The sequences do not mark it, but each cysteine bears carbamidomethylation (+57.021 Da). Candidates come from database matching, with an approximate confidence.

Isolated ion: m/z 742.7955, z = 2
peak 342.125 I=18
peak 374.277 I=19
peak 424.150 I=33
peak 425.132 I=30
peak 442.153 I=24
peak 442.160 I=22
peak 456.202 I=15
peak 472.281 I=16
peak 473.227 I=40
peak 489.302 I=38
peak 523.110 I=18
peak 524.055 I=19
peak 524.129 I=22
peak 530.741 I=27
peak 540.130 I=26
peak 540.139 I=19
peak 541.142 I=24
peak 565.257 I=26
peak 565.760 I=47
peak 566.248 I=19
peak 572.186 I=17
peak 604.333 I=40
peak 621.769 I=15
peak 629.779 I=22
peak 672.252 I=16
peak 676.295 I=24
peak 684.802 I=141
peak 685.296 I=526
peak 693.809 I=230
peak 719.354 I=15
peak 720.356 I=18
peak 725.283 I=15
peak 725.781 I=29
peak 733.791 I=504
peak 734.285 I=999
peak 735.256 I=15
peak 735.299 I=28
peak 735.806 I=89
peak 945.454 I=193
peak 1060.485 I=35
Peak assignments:
- y_3, 374.277
- y_4, 489.302
- y_5, 604.333
- y_6, 719.354
- y_8, 945.454
- y_8^2+, 473.227
- y_9, 1060.485
- y_9^2+, 530.741
- b_4, 540.130
- y_4-NH3, 472.281
- y_10-H3PO4^2+, 565.257
- y_11-H3PO4^2+, 629.779
- b_4-H3PO4, 442.160
- b_4-NH3, 523.110
- prec-H3PO4^2+, 693.809
- prec-H2O^2+, 733.791
- prec-NH3^2+, 734.285
Putative IDs:
* QES[Phospho]DPEDDDVKK, probability 99%
Precursor mass error: +3.3 ppm; Matched intensity: 65%; Source protein: Pinin (PNN, Q9H307); Location: 98-109; Protein's organism: Homo sapiens; Order taken from the database: Q1-S3, P5-E6, V10-K12

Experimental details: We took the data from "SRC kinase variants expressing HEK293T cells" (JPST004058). Sampled organism(s): Homo sapiens. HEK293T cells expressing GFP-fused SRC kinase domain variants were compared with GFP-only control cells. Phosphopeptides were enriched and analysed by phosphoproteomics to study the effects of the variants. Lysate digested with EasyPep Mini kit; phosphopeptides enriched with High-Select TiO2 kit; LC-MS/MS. Conditions of this sample: strain: HEK293T; material: cell lysate; extract: TiO2 phosphopeptide enrichment. The proteins underwent trypsin digestion.